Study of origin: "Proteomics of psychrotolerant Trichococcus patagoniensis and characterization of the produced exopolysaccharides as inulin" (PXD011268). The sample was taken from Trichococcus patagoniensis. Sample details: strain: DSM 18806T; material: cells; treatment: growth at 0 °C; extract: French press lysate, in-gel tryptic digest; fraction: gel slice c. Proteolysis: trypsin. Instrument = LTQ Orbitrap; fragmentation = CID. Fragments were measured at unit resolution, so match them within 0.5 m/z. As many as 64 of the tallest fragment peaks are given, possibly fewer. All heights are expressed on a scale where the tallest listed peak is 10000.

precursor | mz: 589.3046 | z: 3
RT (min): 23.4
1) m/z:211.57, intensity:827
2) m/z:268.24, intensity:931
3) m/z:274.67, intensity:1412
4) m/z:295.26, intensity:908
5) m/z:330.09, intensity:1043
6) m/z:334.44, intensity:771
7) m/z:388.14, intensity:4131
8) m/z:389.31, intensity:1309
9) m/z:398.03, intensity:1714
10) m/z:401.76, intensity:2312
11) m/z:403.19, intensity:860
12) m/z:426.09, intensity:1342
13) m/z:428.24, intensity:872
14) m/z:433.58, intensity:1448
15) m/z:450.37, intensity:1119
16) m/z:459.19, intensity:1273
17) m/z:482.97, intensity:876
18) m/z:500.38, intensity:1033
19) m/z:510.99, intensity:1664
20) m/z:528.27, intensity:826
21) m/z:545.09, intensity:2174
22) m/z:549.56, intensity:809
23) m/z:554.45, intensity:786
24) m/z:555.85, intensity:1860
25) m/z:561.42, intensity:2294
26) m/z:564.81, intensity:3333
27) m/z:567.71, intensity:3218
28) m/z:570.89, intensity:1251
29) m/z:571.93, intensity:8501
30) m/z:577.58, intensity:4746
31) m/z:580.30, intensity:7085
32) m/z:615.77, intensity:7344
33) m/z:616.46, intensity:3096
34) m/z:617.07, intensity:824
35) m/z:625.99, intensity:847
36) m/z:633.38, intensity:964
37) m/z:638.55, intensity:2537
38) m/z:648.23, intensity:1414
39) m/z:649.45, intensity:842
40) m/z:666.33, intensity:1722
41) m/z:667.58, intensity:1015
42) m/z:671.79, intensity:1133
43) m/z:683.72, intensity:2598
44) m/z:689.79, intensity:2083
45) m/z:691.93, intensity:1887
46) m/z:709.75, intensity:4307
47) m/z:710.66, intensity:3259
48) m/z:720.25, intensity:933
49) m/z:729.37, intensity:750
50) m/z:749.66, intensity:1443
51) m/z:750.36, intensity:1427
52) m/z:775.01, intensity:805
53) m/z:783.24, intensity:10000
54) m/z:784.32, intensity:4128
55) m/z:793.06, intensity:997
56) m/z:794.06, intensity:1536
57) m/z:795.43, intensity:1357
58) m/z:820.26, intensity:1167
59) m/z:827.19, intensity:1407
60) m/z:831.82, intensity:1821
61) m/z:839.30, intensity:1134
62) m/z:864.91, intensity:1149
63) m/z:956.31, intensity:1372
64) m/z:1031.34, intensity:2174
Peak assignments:
- 388.14: y4
- 459.19: y5
- 720.25: y7
- 615.77: y12^2
- 666.33: y13^2
- 709.75: y14^2
- 783.24: y15^2
- 827.19: y16^2
- 689.79: b13^2
- 330.09: b3-H2O
- 389.31: y4 iso1
First choice: ISFSTGDKLPM[Oxidation]NAAAAR
ID confidence: confident
Molecular formula: C75H124N22O25S
Matched intensity: 27%
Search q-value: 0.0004
Source protein: Phosphoesterase RecJ-like protein (C8U37_1331, A0A2T5I800)
Measured neutral mass: 1764.892 Da
Order not fixed by the main ion series: G6-P10, M11-N12, A14-R17